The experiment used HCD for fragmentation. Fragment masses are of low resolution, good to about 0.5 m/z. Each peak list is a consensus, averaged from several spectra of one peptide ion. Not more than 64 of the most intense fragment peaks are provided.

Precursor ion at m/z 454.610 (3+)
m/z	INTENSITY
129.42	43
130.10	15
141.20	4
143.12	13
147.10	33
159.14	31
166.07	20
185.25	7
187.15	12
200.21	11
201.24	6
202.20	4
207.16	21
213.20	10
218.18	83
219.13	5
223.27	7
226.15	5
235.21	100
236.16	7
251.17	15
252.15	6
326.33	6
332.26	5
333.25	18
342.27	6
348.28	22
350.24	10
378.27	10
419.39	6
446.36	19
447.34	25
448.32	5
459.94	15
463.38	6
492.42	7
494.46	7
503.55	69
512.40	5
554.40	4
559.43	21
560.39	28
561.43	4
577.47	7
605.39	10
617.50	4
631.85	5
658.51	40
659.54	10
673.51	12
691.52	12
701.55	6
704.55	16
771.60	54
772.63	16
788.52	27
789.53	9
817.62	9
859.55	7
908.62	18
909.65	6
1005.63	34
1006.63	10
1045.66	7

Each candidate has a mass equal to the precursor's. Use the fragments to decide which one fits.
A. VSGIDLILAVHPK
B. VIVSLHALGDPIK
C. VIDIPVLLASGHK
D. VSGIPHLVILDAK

(D)

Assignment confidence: secure, 99%
Fragment annotation:
218.18: y(2)
503.55: y(9)^2
771.60: y(7)
658.51: y(6)
1005.63: y(9)
147.10: y(1)
159.14: a(2)
559.43: y(5)
446.36: y(4)
908.62: y(8)
333.25: y(3)
704.55: b(7)
772.63: y(7) iso1
130.10: y(1)-NH3
187.15: b(2)
200.21: y(2)-H2O
659.54: y(6) iso1
1006.63: y(9) iso1
494.46: y(9)-H2O^2
909.65: y(8) iso1
226.15: b(3)-H2O